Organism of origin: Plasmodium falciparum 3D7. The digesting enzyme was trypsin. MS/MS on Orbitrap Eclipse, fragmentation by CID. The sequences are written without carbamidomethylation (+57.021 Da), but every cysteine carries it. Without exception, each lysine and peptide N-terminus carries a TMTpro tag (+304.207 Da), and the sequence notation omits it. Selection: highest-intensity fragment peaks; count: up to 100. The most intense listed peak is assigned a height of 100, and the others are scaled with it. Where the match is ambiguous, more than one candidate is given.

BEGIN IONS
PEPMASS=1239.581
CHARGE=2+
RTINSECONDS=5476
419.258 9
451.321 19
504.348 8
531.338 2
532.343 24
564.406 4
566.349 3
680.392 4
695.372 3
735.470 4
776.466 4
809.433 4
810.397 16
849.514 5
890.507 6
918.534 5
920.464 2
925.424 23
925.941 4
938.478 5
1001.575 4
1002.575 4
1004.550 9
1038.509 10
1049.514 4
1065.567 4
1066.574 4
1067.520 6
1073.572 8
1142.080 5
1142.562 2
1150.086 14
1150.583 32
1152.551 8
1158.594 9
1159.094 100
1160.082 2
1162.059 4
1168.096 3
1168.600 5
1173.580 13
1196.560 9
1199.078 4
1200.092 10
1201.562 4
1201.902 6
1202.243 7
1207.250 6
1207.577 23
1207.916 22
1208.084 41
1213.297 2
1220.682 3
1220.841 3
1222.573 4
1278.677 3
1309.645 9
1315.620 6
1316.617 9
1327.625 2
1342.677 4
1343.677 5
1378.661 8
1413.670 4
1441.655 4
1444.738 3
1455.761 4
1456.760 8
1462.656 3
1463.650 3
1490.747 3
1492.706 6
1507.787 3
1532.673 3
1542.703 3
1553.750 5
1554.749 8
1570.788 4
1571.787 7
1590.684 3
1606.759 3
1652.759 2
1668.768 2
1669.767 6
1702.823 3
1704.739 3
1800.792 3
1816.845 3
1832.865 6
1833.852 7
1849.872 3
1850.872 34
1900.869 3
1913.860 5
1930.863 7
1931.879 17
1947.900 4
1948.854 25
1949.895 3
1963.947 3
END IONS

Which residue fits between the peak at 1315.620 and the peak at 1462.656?
Delta = 147.036; match: methionine (M) with oxidation (residue mass 147.035).

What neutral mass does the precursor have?
A neutral mass of 2477.147 Da follows from (m/z − 1.00728) × 2.

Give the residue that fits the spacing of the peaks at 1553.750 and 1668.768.
Difference 115.018, in line with aspartate (D) (residue mass 115.027).

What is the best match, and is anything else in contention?
ENFDDINYM[+15.9949]S[+79.9663]NGNLK [0.98]

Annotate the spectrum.
m/z 451.321: y1
m/z 564.406: y2
m/z 735.470: y4
m/z 849.514: y5
m/z 1553.750: y10
m/z 1668.768: y11
m/z 1930.863: y13
m/z 695.372: b3
m/z 810.397: b4
m/z 925.424: b5
m/z 1038.509: b6
m/z 1152.551: b7
m/z 1315.620: b8
m/z 1462.656: b9
m/z 918.534: y6-H3PO4
m/z 1065.567: y7-H3PO4
m/z 1342.677: y9-H3PO4
m/z 1455.761: y10-H3PO4
m/z 1570.788: y11-H3PO4
m/z 1207.577: precursor-CH4SO(2+)
m/z 1066.574: y7-H3PO4 13C
m/z 1208.084: precursor-CH4SO(2+) 13C
m/z 1343.677: y9-H3PO4 13C
m/z 1463.650: b9 13C
m/z 1554.749: y10 13C
m/z 1571.787: y11-H3PO4 13C

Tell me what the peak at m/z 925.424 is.
m/z 925.424 is due to b5, that is, the first 5 residues (ENFDD), charge 1+.

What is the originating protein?
Basal complex transmembrane protein 2 (PF3D7_0704100, C0H4K4), residues 2371 to 2385.